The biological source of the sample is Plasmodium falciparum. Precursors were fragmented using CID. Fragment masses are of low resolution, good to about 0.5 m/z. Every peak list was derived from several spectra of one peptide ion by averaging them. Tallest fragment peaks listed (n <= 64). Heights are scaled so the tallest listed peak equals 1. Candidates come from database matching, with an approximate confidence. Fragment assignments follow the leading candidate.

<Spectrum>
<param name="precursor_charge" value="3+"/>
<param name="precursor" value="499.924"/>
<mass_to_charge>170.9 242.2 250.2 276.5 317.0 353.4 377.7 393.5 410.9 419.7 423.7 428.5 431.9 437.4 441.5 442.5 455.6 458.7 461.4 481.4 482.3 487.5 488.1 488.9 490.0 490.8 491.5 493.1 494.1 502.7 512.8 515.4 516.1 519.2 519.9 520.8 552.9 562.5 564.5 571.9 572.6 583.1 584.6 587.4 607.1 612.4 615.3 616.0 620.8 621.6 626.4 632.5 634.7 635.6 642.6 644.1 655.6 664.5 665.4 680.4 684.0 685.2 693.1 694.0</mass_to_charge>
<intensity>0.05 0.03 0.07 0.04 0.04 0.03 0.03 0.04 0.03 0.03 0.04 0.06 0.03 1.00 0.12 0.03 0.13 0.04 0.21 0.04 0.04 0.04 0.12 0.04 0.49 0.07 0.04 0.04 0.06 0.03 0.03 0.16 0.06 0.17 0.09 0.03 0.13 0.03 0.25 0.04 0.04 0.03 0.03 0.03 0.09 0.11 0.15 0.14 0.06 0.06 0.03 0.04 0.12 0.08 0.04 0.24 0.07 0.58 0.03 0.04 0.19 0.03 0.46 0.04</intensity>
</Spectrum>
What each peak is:
  632.5 y(5)
  564.5 y(9)(2+)
  664.5 y(11)(2+) +SI
  693.1 y(12)(2+) +G
  515.4 y(9)-H3PO4(2+)
  644.1 y(12)-H3PO4(2+)
  684.0 y(12)-H2O(2+)
  615.3 y(5)-NH3 or y(11)-H3PO4(2+)
Peptide call: LGSISQS(ph)IDEIKK
ID confidence: moderate, 65%
Alternative assignments: LGSIS(ph)QSIDEIKK (very weak, 35%)